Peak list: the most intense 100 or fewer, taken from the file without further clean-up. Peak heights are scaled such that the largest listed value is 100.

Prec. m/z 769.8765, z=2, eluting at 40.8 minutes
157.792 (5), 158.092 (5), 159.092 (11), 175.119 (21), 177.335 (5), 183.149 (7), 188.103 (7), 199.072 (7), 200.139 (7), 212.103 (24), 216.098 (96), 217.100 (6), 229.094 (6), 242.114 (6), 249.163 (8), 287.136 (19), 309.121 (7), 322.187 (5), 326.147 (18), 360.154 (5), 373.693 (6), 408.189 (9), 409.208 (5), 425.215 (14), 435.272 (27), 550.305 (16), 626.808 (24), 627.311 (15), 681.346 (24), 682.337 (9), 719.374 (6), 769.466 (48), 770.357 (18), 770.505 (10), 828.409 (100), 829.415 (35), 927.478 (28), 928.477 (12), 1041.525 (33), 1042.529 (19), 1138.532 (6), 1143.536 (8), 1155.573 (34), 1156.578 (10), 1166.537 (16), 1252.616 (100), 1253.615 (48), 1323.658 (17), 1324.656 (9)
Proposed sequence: TNAPNNVFMDIFR
Posterior probability: 99%
Elemental formula: C68H103N19O20S | Calculated monoisotopic mass: 1537.7347 Da | Explained intensity: 80% | Cleavages seen: 11 of 12 | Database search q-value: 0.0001 | Precursor neutral mass: 1537.738 Da
What each peak is: 158.092 = y1-NH3; 175.119 = y1; 188.103 = a2; 199.072 = b2-NH3; 212.103 = int PN; 216.098 = b2; 217.100 = b2 M+1; 229.094 = int NN; 287.136 = b3; 322.187 = y2; 326.147 = int PNN; 425.215 = int PNNV; 435.272 = y3; 550.305 = y4; 626.808 = y10++; 627.311 = y10++ M+1; 681.346 = y5; 828.409 = y6; 829.415 = y6 M+1; 927.478 = y7; 928.477 = y7 M+1; 1041.525 = y8; 1042.529 = y8 M+1; 1138.532 = y9-NH3; 1155.573 = y9; 1156.578 = y9 M+1; 1252.616 = y10; 1253.615 = y10 M+1; 1323.658 = y11; 1324.656 = y11 M+1

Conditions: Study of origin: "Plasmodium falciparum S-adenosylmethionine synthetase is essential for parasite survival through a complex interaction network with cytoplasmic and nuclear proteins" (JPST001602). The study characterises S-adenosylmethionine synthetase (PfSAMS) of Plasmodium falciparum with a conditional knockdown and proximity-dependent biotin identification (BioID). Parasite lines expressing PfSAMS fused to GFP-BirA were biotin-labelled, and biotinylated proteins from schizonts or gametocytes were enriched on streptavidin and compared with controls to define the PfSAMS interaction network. Conditions of this sample: organism: Plasmodium falciparum; strain: NF54; extract: streptavidin pull-down of biotinylated proteins; method: nanoLC-MS/MS Orbitrap Exploris 480 DDA positive mode. Digestion: trypsin. The fragmentation method was HCD.